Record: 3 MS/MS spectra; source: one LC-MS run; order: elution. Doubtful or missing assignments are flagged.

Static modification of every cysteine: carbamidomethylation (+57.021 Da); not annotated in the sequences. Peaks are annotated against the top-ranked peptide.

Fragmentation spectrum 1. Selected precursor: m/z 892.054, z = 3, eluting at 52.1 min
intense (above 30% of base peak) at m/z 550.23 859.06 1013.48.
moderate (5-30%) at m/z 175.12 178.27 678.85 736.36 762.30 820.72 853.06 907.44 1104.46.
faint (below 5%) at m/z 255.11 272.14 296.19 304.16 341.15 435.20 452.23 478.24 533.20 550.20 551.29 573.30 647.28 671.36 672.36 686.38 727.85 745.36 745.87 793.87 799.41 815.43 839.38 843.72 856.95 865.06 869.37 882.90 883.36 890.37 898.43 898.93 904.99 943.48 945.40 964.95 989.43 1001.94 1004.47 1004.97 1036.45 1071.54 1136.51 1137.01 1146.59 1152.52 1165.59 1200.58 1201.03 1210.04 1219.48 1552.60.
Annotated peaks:
859.06  p-H3PO4^3
550.23  b4
1013.48  y17-H3PO4^2
736.36  y12-H3PO4^2
1104.46  b9
762.30  b6
175.12  y1
678.85  y11-H3PO4^2
907.44  y15-H3PO4^2
435.20  b3
945.40  b15^2
255.11  b2-NH3
686.38  y6-H3PO4
573.30  y5-H3PO4
1219.48  b10
304.16  y2
1071.54  y9-H3PO4
1137.01  b19-H3PO4^2 13C
533.20  b4-NH3
1036.45  b17-H3PO4^2
964.95  y16-H3PO4^2
1201.03  b20-H3PO4^2
341.15  PDQ internal
989.43  b8
1001.94  b16^2
1152.52  y19-H3PO4^2
890.37  b7
793.87  y13-H3PO4^2
815.43  y7-H3PO4
943.48  y8-H3PO4
272.14  b2
647.28  b5
1200.58  y10-H3PO4
1136.51  b19-H3PO4^2
Peptide call: DRYDPDQVDDREQQELS[Phospho]LSER picked at isotope +1
Match confidence: 70%
Other contenders: DRYDPDQVDDREQQELSLS[Phospho]ER picked at isotope +1, 25%
Precursor neutral mass: 2673.140 Da (M+1 peak)

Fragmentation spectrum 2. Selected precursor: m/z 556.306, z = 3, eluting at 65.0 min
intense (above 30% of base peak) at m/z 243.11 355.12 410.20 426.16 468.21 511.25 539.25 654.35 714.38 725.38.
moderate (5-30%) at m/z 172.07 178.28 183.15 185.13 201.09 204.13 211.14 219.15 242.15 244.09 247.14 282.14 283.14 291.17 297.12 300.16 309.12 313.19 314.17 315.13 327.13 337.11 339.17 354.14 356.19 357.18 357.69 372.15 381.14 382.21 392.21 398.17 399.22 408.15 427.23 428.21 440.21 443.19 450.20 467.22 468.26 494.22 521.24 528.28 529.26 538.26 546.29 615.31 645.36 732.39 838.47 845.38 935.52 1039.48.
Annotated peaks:
725.38  y7
654.35  y6
714.38  b6-H2O
732.39  b6
392.21  y4
357.69  b6-H2O^2
935.52  y9
528.28  b4-H2O
546.29  b4
291.17  y3
219.15  a2
838.47  y8
645.36  b5
468.26  y9^2
529.26  b4-NH3
399.22  VEK[Acetyl] internal
204.13  y2
247.14  b2
Peptide call: FVEK[Acetyl]VSPIAVYTSGK
Match confidence: 90%
Molecular formula: C78H123N17O23; Calculated monoisotopic mass: 1665.8978 Da; Precursor neutral mass: 1665.896 Da

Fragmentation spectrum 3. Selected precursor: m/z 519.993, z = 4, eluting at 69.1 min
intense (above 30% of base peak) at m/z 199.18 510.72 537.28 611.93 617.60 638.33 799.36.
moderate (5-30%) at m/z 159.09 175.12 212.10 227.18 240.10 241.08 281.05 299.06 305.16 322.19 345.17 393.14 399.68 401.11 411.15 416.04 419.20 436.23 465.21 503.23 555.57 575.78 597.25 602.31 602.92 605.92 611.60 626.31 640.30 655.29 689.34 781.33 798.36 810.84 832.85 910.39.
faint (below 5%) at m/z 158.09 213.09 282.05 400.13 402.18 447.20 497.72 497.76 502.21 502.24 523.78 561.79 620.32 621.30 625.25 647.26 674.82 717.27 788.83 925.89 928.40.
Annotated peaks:
638.33  y5
537.28  y4
199.18  a2
436.23  y3
798.36  y6
322.19  y2
175.12  y1
159.09  imm W
305.16  y2-NH3
832.85  y14^2
227.18  b2
419.20  y3-NH3
781.33  y6-NH3
399.68  y6^2
925.89  y15^2
647.26  y10^2
158.09  y1-NH3
620.32  y5-H2O
621.30  y5-NH3
Peptide call: IIWGTNVSIQECTTNFR plus a calcium ion in place of two protons (+37.947 Da), site not determined
Match confidence: 90%
Precursor neutral mass: 2075.943 Da

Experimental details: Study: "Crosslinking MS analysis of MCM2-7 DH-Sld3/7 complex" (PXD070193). Organism of origin: Saccharomyces cerevisiae. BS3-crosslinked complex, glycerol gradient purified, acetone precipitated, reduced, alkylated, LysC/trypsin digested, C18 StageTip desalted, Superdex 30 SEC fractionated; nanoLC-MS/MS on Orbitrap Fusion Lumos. Experimental condition: run type: fraction series; material: purified MCM2-7 double hexamer-Sld3/Sld7 protein complex; treatment: BS3 crosslinking; dose: 5 mM BS3; extract: tryptic peptides, size exclusion enriched crosslinked peptides; fraction: SEC fraction 10. Protease for the digest: trypsin. Measurements were performed with Orbitrap Fusion Lumos as the instrument.